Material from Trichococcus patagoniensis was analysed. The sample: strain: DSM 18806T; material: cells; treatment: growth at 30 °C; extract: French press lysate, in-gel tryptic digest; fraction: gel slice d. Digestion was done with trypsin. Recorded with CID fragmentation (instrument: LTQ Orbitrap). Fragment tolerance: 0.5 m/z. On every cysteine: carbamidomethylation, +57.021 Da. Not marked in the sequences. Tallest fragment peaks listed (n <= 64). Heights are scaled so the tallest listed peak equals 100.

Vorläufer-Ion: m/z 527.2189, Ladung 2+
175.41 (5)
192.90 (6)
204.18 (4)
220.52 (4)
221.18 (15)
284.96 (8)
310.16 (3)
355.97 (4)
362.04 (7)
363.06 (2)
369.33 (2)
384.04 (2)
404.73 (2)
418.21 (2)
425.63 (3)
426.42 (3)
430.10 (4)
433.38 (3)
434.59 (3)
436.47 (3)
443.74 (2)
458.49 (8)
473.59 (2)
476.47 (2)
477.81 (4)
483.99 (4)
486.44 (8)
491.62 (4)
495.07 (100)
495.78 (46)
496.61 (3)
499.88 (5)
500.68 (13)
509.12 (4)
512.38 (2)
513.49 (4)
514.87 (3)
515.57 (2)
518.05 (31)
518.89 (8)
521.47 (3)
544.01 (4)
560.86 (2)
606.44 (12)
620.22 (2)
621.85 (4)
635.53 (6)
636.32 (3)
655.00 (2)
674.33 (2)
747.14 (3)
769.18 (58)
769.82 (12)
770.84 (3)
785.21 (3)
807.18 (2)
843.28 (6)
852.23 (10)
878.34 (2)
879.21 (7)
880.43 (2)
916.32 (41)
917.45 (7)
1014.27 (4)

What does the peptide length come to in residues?
A total of 8 residues.

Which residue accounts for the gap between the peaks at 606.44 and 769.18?
Taking the difference yields 162.74, in agreement with tyrosine (Y), residue mass 163.06.

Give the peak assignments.
418.21 -> y3 +NER; 606.44 -> y5 +GM; 769.18 -> y6 +Y; 916.32 -> y7 +M(+15.99); 458.49 -> y7 2+; 284.96 -> b2 +HM(+15.99); 879.21 -> b7; 430.10 -> b3-H2O; 518.05 -> precursor-H2O 2+; 917.45 -> y7 iso1

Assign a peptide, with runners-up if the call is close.
HM(+15.99)YGMNER, very strong

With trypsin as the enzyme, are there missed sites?
Zero missed sites.

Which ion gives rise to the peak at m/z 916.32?
The identity of the m/z 916.32 peak is y7: the last 7 residues (MYGMNER), charge 1+.

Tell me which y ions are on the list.
y3, y5, y6 and y7.

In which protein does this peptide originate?
Small ribosomal subunit protein uS4 (rpsD, A0A2T5IR70), residues 59 to 66.